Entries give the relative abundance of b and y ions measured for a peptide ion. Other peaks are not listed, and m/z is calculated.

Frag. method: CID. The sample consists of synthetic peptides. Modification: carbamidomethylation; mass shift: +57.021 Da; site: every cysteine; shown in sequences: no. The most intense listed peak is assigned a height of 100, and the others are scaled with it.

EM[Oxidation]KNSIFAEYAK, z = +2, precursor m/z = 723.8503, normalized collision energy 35
- 364.684 (50) = y6^2+
- 381.213 (50) = y3
- 581.293 (50) = y5
- 585.811 (75) = y10^2+
- 659.329 (75) = y11^2+
- 728.361 (50) = y6
- 841.445 (25) = y7
- 928.477 (50) = y8
- 1042.520 (100) = y9
- 1170.615 (50) = y10

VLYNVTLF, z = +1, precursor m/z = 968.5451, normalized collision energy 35
- 490.266 (9) = b4
- 589.334 (23) = b5
- 593.329 (2) = y5
- 690.382 (18) = b6
- 756.393 (4) = y6
- 803.466 (100) = b7

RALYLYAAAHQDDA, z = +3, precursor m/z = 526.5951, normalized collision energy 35
- 171.118 (2) = b3^2+
- 205.082 (12) = y2
- 228.146 (2) = b2
- 309.192 (2) = b5^2+
- 328.635 (19) = y6^2+
- 341.230 (2) = b3
- 364.154 (2) = y7^2+
- 390.724 (17) = b6^2+
- 399.672 (9) = y8^2+
- 426.242 (38) = b7^2+
- 448.167 (5) = y4
- 461.761 (39) = b8^2+
- 481.204 (21) = y9^2+
- 497.279 (13) = b9^2+
- 504.293 (26) = b4
- 537.746 (2) = y10^2+
- 565.809 (10) = b10^2+
- 585.226 (4) = y5
- 617.377 (12) = b5
- 619.278 (4) = y11^2+
- 629.838 (11) = b11^2+
- 656.263 (9) = y6
- 675.820 (5) = y12^2+
- 687.352 (32) = b12^2+
- 711.338 (3) = y13^2+
- 727.301 (8) = y7
- 744.865 (100) = b13^2+
- 780.440 (10) = b6
- 798.338 (5) = y8
- 851.477 (5) = b7

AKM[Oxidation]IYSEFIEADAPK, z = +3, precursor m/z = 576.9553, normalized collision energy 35
- 200.139 (2) = b2
- 215.618 (1) = y4^2+
- 244.166 (11) = y2
- 315.203 (10) = y3
- 355.681 (2) = b6^2+
- 372.200 (17) = y7^2+
- 420.202 (8) = b7^2+
- 430.230 (12) = y4
- 445.735 (20) = y8^2+
- 460.259 (6) = b4
- 493.736 (33) = b8^2+
- 501.267 (39) = y5
- 510.256 (4) = y9^2+
- 550.278 (64) = b9^2+
- 553.772 (14) = y10^2+
- 614.800 (34) = b10^2+
- 623.322 (10) = b5
- 630.309 (100) = y6
- 635.304 (8) = y11^2+
- 650.318 (13) = b11^2+
- 691.846 (2) = y12^2+
- 707.832 (22) = b12^2+
- 710.354 (6) = b6
- 743.393 (72) = y7
- 765.363 (3) = y13^2+
- 791.877 (5) = b14^2+
- 839.397 (15) = b7
- 890.462 (11) = y8
- 986.465 (22) = b8
- 1099.549 (5) = b9